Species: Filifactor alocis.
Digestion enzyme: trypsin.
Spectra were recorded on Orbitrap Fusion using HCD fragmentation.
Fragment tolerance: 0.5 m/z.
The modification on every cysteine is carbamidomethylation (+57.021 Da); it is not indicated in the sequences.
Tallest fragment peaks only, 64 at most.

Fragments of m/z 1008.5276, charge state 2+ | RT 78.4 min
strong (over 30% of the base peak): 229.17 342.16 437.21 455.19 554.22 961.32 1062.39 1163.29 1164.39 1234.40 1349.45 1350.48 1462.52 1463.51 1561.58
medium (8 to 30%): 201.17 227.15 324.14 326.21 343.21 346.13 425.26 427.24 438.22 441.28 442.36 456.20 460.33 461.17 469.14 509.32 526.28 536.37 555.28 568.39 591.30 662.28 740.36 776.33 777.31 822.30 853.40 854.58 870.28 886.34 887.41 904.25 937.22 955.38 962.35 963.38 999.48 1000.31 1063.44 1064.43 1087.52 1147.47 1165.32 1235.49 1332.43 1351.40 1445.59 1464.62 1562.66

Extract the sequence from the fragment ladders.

The neutral mass is 2015.041 Da for the 2+ precursor at m/z 1008.5276.

Beginning at water plus a proton (19.018), read the y ions from the C-terminus:
y ion 346.13: +327.11 = a stretch of undetermined residues
y ion 460.33: +114.20 = N
y ion 591.30: +130.97 = M
y ion 662.28: +70.98 = A
y ion 776.33: +114.05 = N
y ion 904.25: +127.92 = K/Q
y ion 961.32: +57.07 = G
y ion 1062.39: +101.07 = T
y ion 1163.29: +100.90 = T
y ion 1234.40: +71.11 = A
y ion 1349.45: +115.05 = D
y ion 1462.52: +113.07 = L/I
y ion 1561.58: +99.06 = V
Intact peptide (MH+) less the final y ion: 454.47 = a stretch of undetermined residues

Reading from the N-terminal end, the b series starts at a proton (1.007):
b2 229.17: +228.16 = perhaps D + L/I, or E + V, or M + P, or N + N (order unknown)
b3 342.16: +112.99 = L/I
b4 455.19: +113.03 = L/I
b5 554.22: +99.03 = V
b ion 853.40: +299.18 = perhaps L/I + W (order unknown)

These singly charged ions give only part of the sequence: [228.16 Da]LLVLDATTG(K/Q)NAMN[327.11 Da]. Mass does not tell L from I, so L stands for either.

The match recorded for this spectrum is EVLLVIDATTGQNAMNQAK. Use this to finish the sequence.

EV accounts for the 228.16 gap (calc. 228.111).
QAK accounts for the 327.11 gap (calc. 327.191).
Peptide mass: 2015.036 Da (calculated).

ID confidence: 0.99
Fragment ions:
455.19,b4
342.16,b3
1349.45,y13
1163.29,y11
1062.39,y10
1462.52,y14
1463.51,y14 isotope
554.22,b5
1350.48,y13 isotope
961.32,y9
229.17,b2
1234.40,y12
1561.58,y15
1164.39,y11 isotope
437.21,b4-H2O
776.33,y7
886.34,y8-H2O
324.14,b3-H2O
555.28,b5 isotope
427.24,a4
962.35,y9 isotope
1562.66,y15 isotope
526.28,a5
456.20,b4 isotope
1235.49,y12 isotope
1063.44,y10 isotope
460.33,y4
887.41,y8-H2O isotope
1445.59,y14-NH3
591.30,y5
536.37,b5-H2O
662.28,y6
201.17,a2 or y2-NH3
999.48,parent-H2O(2+)
904.25,y8
346.13,y3
777.31,y7 isotope
853.40,b8
1332.43,y13-NH3